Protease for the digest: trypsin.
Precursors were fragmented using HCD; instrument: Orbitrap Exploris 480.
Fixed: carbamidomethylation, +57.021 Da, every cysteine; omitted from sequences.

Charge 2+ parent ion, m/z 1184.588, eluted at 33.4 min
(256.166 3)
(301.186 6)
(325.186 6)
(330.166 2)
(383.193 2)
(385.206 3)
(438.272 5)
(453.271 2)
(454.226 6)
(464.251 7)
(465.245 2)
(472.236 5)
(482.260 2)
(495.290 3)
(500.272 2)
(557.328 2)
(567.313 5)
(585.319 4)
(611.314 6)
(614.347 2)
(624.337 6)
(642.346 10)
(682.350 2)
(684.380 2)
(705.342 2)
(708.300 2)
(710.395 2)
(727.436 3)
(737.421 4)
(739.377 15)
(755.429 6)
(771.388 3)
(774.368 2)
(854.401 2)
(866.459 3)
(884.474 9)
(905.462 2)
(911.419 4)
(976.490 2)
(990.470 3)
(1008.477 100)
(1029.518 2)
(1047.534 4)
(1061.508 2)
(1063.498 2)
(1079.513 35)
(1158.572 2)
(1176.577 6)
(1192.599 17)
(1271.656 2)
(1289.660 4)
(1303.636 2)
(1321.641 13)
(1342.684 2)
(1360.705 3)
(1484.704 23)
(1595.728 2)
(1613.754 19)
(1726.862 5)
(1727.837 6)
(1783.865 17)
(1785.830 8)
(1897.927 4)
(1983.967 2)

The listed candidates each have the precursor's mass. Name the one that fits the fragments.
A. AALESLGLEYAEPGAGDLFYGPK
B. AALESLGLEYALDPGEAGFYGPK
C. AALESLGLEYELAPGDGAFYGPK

Candidate C. Matching the b and y ions to the spectrum gives 17 for A, 18 for B and 26 for C.

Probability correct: 0.99
Fragment assignments: 256.166 [b(3)+] | 301.186 [y(3)+] | 330.166 [internal LES] | 385.206 [b(4)+] | 454.226 [b(5)-H2O+] | 464.251 [y(4)+] | 472.236 [b(5)+] | 557.328 [a(6)+] | 567.313 [b(6)-H2O+] | 585.319 [b(6)+] | 611.314 [y(5)+] | 614.347 [a(7)+] | 624.337 [b(7)-H2O+] | 642.346 [b(7)+] | 682.350 [y(6)+] | 727.436 [a(8)+] | 737.421 [b(8)-H2O+] | 739.377 [y(7)+] | 755.429 [b(8)+] | 854.401 [y(8)+] | 866.459 [b(9)-H2O+] | 884.474 [b(9)+] | 911.419 [y(9)+] | 990.470 [y(10)-H2O+] | 1008.477 [y(10)+] | 1029.518 [b(10)-H2O+] | 1047.534 [b(10)+] | 1061.508 [y(11)-H2O+] | 1079.513 [y(11)+] | 1158.572 [b(11)-H2O+] | 1176.577 [b(11)+] | 1192.599 [y(12)+] | 1271.656 [b(12)-H2O+] | 1289.660 [b(12)+] | 1303.636 [y(13)-H2O+] | 1321.641 [y(13)+] | 1342.684 [b(13)-H2O+] | 1360.705 [b(13)+] | 1484.704 [y(14)+] | 1595.728 [y(15)-H2O+] | 1613.754 [y(15)+] | 1783.865 [y(17)+] | 1983.967 [y(19)+]